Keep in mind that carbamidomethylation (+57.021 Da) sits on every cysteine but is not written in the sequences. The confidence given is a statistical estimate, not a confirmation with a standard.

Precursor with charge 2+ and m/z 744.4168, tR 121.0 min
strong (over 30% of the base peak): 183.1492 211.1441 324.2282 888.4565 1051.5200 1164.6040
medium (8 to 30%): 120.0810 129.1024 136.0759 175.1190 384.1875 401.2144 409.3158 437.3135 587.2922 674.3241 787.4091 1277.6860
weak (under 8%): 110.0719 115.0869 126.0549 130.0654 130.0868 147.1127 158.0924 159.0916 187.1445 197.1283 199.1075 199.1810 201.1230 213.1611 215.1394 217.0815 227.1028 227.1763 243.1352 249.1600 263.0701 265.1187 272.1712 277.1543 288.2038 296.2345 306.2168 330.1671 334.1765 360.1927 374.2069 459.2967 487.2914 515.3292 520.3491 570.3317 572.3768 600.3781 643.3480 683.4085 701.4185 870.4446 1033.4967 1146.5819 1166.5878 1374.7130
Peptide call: LPLLYTLSWPER 99%
PTMs: none
Explained intensity: 87%
Bonds covered: 9 of 11
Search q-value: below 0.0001
Order not fixed by the main ion series: L1-P2, P10-E11
Marked peaks: [(211.1441, "b2"), (183.1492, "a2"), (1051.5200, "y8"), (324.2282, "b3"), (888.4565, "y7"), (1164.6040, "y9"), (1277.6860, "y10"), (175.1190, "y1"), (787.4091, "y6"), (674.3241, "y5"), (401.2144, "y3"), (384.1875, "y3-17"), (437.3135, "b4"), (409.3158, "a4"), (587.2922, "y4"), (136.0759, "imm. Y"), (199.1810, "int LL-28"), (215.1394, "int TL"), (227.1763, "int LL"), (306.2168, "b3-18"), (487.2914, "int PLLY"), (227.1028, "int PE"), (249.1600, "int LY-28"), (187.1445, "int TL-28"), (572.3768, "a5"), (197.1283, "int TL-18"), (683.4085, "b6-18"), (277.1543, "int LY"), (701.4185, "b6"), (870.4446, "y7-18"), (199.1075, "int PE-28"), (159.0916, "imm. W"), (201.1230, "int LS"), (265.1187, "int YT"), (158.0924, "y1-17"), (296.2345, "a3"), (600.3781, "b5")]

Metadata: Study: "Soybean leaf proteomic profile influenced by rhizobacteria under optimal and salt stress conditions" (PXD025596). Sample origin: Glycine max. Sample details: material: leaf; setting: growth chamber, vermiculite; time: 28 days after planting. Digestion protease: trypsin. Source instrument: Q Exactive HF.